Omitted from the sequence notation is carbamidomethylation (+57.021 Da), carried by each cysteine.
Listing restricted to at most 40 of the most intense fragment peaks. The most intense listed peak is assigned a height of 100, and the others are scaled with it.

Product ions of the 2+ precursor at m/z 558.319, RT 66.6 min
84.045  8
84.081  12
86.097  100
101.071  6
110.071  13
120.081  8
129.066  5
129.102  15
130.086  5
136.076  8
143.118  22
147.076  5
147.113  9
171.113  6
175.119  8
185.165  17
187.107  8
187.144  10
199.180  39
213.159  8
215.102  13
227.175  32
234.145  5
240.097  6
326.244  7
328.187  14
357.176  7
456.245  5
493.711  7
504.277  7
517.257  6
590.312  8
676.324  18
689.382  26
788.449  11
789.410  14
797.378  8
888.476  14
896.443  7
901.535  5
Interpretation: VDLVVEQVSK
Reliability: secure
PTMs: none; Calculated monoisotopic mass: 1114.6234 Da; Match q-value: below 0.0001; Species: Mus musculus; Residues the ladder does not order: V1-D2, E6-V8
Assignments:
84.045 imm(E-H2O)
84.081 imm(K-NH3)
86.097 imm(L/I)
101.071 imm(Q)
129.102 y1-H2O
130.086 y1-NH3
147.113 y1
187.107 a2
215.102 b2
234.145 y2
328.187 b3
357.176 int VEQ
456.245 int VVEQ
590.312 y5
689.382 y6
788.449 y7
901.535 y8

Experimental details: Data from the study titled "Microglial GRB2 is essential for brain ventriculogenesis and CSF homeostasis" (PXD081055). Sampled organism(s): Mus musculus. Sample details: material: whole brain; genotype: wild type (Grb2 fl/fl control). Cleavage enzyme: trypsin. Instrument: Q Exactive Plus; fragmentation: HCD.